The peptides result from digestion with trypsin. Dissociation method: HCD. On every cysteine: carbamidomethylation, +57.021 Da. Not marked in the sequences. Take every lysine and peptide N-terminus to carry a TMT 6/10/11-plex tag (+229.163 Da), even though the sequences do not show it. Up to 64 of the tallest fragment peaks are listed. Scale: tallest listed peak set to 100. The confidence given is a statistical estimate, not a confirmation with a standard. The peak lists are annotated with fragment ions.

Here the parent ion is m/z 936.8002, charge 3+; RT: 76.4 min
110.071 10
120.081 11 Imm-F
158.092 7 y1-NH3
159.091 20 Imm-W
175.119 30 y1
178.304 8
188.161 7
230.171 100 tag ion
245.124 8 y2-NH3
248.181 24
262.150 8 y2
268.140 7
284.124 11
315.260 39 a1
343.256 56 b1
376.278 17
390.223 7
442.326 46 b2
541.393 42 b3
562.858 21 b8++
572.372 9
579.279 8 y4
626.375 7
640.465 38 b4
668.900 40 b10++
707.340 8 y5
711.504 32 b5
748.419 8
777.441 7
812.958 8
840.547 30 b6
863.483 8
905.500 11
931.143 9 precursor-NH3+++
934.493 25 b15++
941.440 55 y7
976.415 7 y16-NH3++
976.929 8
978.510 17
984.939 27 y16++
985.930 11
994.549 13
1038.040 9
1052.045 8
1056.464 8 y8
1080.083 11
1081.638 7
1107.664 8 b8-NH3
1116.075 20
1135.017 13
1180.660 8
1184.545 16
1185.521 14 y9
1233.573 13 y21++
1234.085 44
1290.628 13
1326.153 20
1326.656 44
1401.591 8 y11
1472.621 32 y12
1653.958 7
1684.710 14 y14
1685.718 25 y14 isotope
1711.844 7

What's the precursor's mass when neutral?
By the relation M = (m/z − 1.00728) × 3, M is 2807.379 Da.

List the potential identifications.
IVVVAEQRPDASEEDSFQWMSR
Certainty: confident
Alternatives: n/a

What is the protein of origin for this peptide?
Disco-interacting protein 2 homolog B (DIP2B, Q9P265, Homo sapiens), residues 859 to 880; it is shared, with other genes numbering 1.

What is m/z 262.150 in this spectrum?
The signal at m/z 262.150 is annotated y2: the last 2 residues (SR), charge 1+.

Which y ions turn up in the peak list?
y1, y2, y4, y5, y7, y8, y9, y11, y12, y14, y16 and y21.

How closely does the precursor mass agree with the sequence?
theoretical_mz=936.7990; error=+1.3 ppm.